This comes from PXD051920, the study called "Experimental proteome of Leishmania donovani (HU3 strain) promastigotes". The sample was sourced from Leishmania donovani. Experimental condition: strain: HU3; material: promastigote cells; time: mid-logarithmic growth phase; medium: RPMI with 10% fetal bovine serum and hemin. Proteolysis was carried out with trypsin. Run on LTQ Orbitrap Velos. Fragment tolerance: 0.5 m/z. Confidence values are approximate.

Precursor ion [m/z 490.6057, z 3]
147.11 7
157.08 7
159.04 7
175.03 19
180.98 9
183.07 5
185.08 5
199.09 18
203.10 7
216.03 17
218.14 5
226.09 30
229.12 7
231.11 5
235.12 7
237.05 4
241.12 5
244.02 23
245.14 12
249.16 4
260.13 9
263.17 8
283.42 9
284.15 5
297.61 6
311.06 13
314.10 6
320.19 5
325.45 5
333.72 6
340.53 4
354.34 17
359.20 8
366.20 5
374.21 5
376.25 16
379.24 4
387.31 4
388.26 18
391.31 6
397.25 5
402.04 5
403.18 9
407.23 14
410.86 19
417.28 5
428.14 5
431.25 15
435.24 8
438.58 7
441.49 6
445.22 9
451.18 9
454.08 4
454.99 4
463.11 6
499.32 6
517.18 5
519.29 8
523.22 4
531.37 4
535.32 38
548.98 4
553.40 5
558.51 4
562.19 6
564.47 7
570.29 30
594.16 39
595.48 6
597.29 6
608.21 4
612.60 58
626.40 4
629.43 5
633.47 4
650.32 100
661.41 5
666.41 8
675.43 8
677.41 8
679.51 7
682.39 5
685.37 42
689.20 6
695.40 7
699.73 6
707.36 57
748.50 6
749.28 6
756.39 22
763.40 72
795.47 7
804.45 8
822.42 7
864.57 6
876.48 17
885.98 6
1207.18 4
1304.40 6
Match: GHHVYIIDFGLAK (confident)
PTMs: none
Backbone bonds with an ion: 8 of 12
Observed mass: 1468.795 Da
Order not shown by the fragments: G1-V4, G10-L11
Peak assignments:
y6	650.32
y7	763.40
b6	707.36
b5	594.16
y5	535.32
b10^2+ or y10^2+	570.29
b7^2+	410.86
y4	388.26
b4^2+	216.03
b6^2+	354.34
y8	876.48
b4	431.25
a4	403.18
y1	147.11
y2	218.14